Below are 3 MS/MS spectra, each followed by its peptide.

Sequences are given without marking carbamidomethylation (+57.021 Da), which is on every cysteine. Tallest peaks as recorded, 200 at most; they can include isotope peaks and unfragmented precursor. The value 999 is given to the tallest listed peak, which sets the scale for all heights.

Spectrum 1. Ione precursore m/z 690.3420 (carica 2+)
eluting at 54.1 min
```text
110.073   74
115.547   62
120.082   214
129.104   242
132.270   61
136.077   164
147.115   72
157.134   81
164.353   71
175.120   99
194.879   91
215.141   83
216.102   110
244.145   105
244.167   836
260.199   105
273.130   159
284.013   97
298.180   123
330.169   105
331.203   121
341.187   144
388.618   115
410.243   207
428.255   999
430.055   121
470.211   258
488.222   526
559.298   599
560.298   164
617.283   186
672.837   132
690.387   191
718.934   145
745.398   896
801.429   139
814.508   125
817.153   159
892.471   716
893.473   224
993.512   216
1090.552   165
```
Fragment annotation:
147.115: y1 +K
244.167: y2 +P
331.203: y3 +S
428.255: y4 +P
559.298: y5 +M
745.398: y7 +SV
892.471: y8 +F
488.222: b4
129.104: y1-18
410.243: y4-18
470.211: b4-18
617.283: b5-18
120.082: imm F
560.298: y5 isotope
893.473: y8 isotope
Best candidate: (ac)-IMNSFSVMPSPK
Estimated confidence: near certain

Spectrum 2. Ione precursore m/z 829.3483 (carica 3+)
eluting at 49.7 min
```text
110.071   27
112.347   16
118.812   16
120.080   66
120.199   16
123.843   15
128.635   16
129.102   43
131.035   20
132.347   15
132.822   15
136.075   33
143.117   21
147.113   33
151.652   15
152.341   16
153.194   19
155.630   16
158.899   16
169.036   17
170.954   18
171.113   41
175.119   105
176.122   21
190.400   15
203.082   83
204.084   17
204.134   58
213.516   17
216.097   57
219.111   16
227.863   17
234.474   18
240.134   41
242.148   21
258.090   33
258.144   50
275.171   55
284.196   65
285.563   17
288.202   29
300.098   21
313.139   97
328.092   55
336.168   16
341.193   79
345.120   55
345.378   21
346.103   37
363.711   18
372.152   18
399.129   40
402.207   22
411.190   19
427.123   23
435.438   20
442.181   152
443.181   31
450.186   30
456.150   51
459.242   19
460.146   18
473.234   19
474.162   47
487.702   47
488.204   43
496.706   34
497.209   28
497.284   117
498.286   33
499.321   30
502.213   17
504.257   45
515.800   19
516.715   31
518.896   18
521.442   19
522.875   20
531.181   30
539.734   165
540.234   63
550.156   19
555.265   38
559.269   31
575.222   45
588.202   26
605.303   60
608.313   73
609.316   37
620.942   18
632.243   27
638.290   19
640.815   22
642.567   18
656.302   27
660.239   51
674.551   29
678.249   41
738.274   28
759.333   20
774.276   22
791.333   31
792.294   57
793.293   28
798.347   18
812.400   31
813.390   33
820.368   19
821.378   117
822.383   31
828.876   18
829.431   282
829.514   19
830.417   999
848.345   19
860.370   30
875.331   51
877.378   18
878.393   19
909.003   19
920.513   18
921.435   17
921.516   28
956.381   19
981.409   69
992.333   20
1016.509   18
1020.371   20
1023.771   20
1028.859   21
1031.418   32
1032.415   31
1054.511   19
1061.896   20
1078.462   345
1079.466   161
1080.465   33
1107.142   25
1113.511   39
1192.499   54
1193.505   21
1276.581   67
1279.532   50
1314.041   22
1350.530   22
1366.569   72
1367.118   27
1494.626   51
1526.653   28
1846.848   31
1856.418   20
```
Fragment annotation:
147.113: y1 +K
204.134: y2 +G
341.193: y3 +H
504.257: y4 +Y
605.303: y5 +T
821.378: y7 +SE
411.190: y7^2
981.409: y8 +C
1078.462: y9 +P
539.734: y9^2
1192.499: y10 +N
1279.532: y11 +S
1366.569: y12 +S
1494.626: y14 +GA
791.333: y15^2 +S
345.120: b2 +(carb)-N(deam)W
460.146: b3 +D
531.181: b4 +A
588.202: b5 +G
792.294: b7 +FG
129.102: y1-18
328.092: b2-17
1031.418: b10-18
216.097: internal SGA
240.134: internal GLS-18
258.144: internal GLS
474.162: internal PCSE
738.274: internal PCSETY
110.071: imm H
120.080: imm F
136.075: imm Y
540.234: y9^2 isotope
793.293: b7 isotope
822.383: y7 isotope
1032.415: b10-18 isotope
1079.466: y9 isotope
1080.465: y9 2nd isotope
1193.505: y10 isotope
Best candidate: (carb)-N(deam)WDAGFGLSGASSNPCSETYHGK
Estimated confidence: near certain

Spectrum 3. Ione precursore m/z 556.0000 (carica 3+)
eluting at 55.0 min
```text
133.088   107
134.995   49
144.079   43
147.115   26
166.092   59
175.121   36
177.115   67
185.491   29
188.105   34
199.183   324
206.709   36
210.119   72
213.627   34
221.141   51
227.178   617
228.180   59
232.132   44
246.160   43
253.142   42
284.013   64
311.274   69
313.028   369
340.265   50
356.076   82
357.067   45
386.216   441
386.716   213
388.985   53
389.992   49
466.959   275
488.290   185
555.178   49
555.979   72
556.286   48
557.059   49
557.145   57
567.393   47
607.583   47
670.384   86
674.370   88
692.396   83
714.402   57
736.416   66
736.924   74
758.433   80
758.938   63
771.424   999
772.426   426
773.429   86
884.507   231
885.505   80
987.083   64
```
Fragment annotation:
175.121: y1 +R
246.160: y2 +A
188.105: y3^2 +E
488.290: y4 +L
674.370: y5 +W
771.424: y6 +P
386.216: y6^2
884.507: y7 +L
340.265: internal LLL
386.716: y6^2 isotope
772.426: y6 isotope
773.429: y6 2nd isotope
885.505: y7 isotope
Best candidate: (carb)-N(deam)RLKLLLPWLEAR
Estimated confidence: very likely

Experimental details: Organism: Homo sapiens. Peptides were generated by digestion with trypsin. Fragmentation technique: HCD.